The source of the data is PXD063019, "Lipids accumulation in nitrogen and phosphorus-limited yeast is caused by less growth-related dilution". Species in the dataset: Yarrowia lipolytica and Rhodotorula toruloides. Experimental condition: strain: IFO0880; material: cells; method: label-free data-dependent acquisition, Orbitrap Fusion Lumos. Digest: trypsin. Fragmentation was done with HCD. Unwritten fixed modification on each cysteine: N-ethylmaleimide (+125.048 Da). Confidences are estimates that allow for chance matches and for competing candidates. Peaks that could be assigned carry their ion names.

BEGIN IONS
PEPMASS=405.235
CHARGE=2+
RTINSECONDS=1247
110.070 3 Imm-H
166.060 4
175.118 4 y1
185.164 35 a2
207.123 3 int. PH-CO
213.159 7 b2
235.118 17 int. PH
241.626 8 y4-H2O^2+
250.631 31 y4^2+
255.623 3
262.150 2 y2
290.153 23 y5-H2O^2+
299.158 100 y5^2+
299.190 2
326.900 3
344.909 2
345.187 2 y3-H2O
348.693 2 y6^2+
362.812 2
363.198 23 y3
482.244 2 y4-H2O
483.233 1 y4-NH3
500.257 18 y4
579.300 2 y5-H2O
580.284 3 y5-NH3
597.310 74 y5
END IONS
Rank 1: LVPHTSR
Reliability: 99%
Not ruled out: -
Intensity explained: 96%